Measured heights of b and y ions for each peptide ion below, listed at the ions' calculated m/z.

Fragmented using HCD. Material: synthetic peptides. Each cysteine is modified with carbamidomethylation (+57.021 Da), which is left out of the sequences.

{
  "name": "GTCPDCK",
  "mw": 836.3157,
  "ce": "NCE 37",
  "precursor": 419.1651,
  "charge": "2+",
  "mz_values": [147.1128, 159.0764, 260.1152, 307.1435, 422.1704, 519.2231, 679.2538],
  "intensity_values": [36, 14, 3, 100, 24, 46, 8],
  "ann": ["y1", "b2", "y4++", "y2", "y3", "y4", "y5"]
}

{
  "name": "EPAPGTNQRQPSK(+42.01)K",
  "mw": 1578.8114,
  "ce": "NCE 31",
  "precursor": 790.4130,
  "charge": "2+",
  "mz_values": [147.1128, 227.1026, 317.2183, 404.2504, 501.3031, 641.8467, 677.3653, 717.3602, 725.8917, 785.4628, 913.5214, 1027.5643, 1079.5228, 1128.6119, 1185.6334, 1282.6863, 1353.7234, 1433.7131],
  "intensity_values": [7, 2, 10, 1, 17, 100, 15, 2, 21, 6, 5, 6, 2, 2, 6, 25, 7, 2],
  "ann": ["y1", "b2", "y2", "y3", "y4", "y11++", "y12++", "b13++", "y13++", "y6", "y7", "y8", "b10", "y9", "y10", "y11", "y12", "b13"]
}

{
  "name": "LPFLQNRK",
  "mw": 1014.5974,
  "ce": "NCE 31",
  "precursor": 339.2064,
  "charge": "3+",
  "mz_values": [147.1128, 211.1441, 273.1613, 303.2139, 329.7034, 358.2125, 403.2376, 417.2568, 451.7640, 545.3154, 658.3995, 805.4679],
  "intensity_values": [4, 8, 6, 3, 28, 5, 32, 14, 11, 88, 100, 82],
  "ann": ["y1", "b2", "y4++", "y2", "y5++", "b3", "y6++", "y3", "y7++", "y4", "y5", "y6"]
}

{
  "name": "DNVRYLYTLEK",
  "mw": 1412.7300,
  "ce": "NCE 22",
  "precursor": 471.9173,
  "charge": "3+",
  "mz_values": [147.1128, 230.0771, 245.6472, 276.1554, 324.6586, 327.1789, 329.1456, 381.2007, 383.7209, 389.2395, 462.7323, 465.2526, 485.2467, 490.2871, 513.2562, 543.3031, 592.8373, 648.3100, 649.8588, 653.3505, 761.3940, 766.4345, 924.4574, 929.4979],
  "intensity_values": [8, 28, 8, 9, 8, 23, 3, 9, 2, 19, 10, 1, 11, 75, 3, 39, 95, 31, 14, 100, 28, 5, 4, 3],
  "ann": ["y1", "b2", "y4++", "y2", "b5++", "y5++", "b3", "b6++", "y6++", "y3", "b7++", "y7++", "b4", "y4", "b8++", "y8++", "y9++", "b5", "y10++", "y5", "b6", "y6", "b7", "y7"]
}

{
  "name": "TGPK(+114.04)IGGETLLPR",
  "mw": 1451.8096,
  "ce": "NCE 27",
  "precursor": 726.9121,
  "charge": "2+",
  "mz_values": [175.1190, 272.1717, 385.2558, 498.2671, 498.3398, 599.3875, 611.3511, 647.8775, 668.3726, 676.3882, 728.4301, 785.4516, 842.4730, 854.4366, 955.5571, 1068.5684, 1181.6525, 1197.6949],
  "intensity_values": [2, 18, 6, 16, 1, 5, 28, 100, 4, 11, 2, 9, 78, 2, 34, 3, 8, 4],
  "ann": ["y1", "y2", "y3", "b4", "y4", "y5", "b5", "y11++", "b6", "y12++", "y6", "y7", "y8", "b8", "y9", "b10", "b11", "y10"]
}

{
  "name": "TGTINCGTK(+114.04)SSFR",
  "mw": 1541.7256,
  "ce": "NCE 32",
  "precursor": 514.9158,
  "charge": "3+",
  "mz_values": [159.0764, 175.1190, 260.1241, 322.1874, 369.6983, 409.2194, 420.2221, 448.7329, 496.2514, 528.7482, 585.7697, 642.3117, 684.8143, 721.3463, 738.3893, 839.4370, 896.4584, 1056.4891, 1170.5320],
  "intensity_values": [42, 18, 17, 10, 10, 23, 10, 4, 100, 37, 30, 9, 4, 12, 38, 22, 64, 33, 28],
  "ann": ["b2", "y1", "b3", "y2", "y5++", "y3", "y6++", "y7++", "y4", "y8++", "y9++", "y10++", "b12++", "y12++", "y5", "y6", "y7", "y8", "y9"]
}

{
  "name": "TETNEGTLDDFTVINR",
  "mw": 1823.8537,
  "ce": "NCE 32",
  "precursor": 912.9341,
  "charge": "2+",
  "mz_values": [175.1190, 231.0975, 289.1619, 332.1452, 402.2459, 446.1881, 501.3144, 575.2308, 602.3621, 749.4304, 864.4574, 979.4843, 1092.5684, 1193.6161, 1250.6376, 1379.6802, 1493.7230, 1594.7708],
  "intensity_values": [17, 48, 30, 10, 44, 6, 22, 10, 27, 51, 53, 75, 62, 31, 100, 26, 14, 9],
  "ann": ["y1", "b2", "y2", "b3", "y3", "b4", "y4", "b5", "y5", "y6", "y7", "y8", "y9", "y10", "y11", "y12", "y13", "y14"]
}

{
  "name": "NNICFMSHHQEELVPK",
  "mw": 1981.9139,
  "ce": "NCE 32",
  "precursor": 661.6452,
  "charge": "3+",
  "mz_values": [147.1128, 229.0931, 244.1656, 342.1772, 343.2340, 456.3181, 490.2640, 558.7935, 585.3607, 602.3094, 635.2662, 667.8297, 699.7875, 714.4033, 741.3639, 764.3088, 820.8508, 821.3793, 842.4618, 877.9213, 979.5208, 1116.5796, 1203.6117, 1398.5677],
  "intensity_values": [8, 45, 100, 15, 5, 2, 3, 2, 1, 5, 1, 7, 4, 2, 12, 8, 5, 25, 2, 8, 4, 1, 2, 10],
  "ann": ["y1", "b2", "y2", "b3", "y3", "y4", "y8++", "y9++", "y5", "y10++", "b10++", "y11++", "b11++", "y6", "y12++", "b12++", "b13++", "y13++", "y7", "y14++", "y8", "y9", "y10", "b11"]
}

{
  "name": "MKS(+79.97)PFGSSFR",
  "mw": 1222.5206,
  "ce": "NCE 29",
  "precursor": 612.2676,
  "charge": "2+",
  "mz_values": [175.1190, 260.1427, 322.1874, 399.2007, 409.2194, 427.1411, 496.2514, 546.7473, 553.2729, 700.3413, 797.3940, 964.3924, 1092.4874],
  "intensity_values": [6, 60, 1, 5, 3, 8, 4, 14, 16, 9, 100, 16, 2],
  "ann": ["y1", "b2", "y2", "y7++", "y3", "b3", "y4", "y9++", "y5", "y6", "y7", "y8", "y9"]
}

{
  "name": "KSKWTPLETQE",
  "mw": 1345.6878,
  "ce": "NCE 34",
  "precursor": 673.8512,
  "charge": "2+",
  "mz_values": [148.0604, 216.1343, 276.1190, 316.1818, 344.2292, 364.7081, 377.1667, 421.2502, 485.7715, 506.2093, 530.3085, 536.2953, 600.3246, 631.3562, 716.3461, 728.4090, 817.3938, 841.4930, 970.5356, 1071.5834, 1131.5681, 1199.6418, 1218.6001],
  "intensity_values": [59, 39, 66, 2, 44, 7, 46, 17, 25, 5, 25, 24, 14, 100, 46, 5, 8, 37, 47, 29, 2, 5, 8],
  "ann": ["y1", "b2", "y2", "b5++", "b3", "b6++", "y3", "b7++", "b8++", "y4", "b4", "b9++", "b10++", "b5", "y6", "b6", "y7", "b7", "b8", "b9", "y9", "b10", "y10"]
}

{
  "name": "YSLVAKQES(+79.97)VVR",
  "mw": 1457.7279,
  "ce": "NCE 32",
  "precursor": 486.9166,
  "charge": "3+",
  "mz_values": [175.1190, 251.1026, 274.1874, 373.2558, 463.2288, 498.7473, 534.2922, 540.2542, 548.2816, 604.8235, 648.3396, 925.4503, 996.4874],
  "intensity_values": [100, 82, 22, 22, 50, 65, 22, 15, 53, 35, 35, 17, 29],
  "ann": ["y1", "b2", "y2", "y3", "y7++", "y8++", "b5", "y4", "y9++", "y10++", "y11++", "y7", "y8"]
}

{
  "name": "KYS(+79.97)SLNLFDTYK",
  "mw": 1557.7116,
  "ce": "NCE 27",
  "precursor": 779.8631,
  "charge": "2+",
  "mz_values": [147.1128, 292.1656, 310.1761, 411.2238, 459.1639, 526.2507, 625.2787, 659.2800, 673.3192, 773.3229, 786.4033, 886.4070, 900.4462, 1013.5302, 1033.4755, 1100.5623, 1148.5023, 1249.5500, 1267.5607, 1412.6134, 1430.6239],
  "intensity_values": [54, 100, 46, 95, 12, 45, 9, 12, 50, 9, 36, 32, 51, 27, 24, 81, 39, 15, 31, 9, 23],
  "ann": ["y1", "b2", "y2", "y3", "b3", "y4", "b10++", "b5", "y5", "b6", "y6", "b7", "y7", "y8", "b8", "y9", "b9", "b10", "y10", "b11", "y11"]
}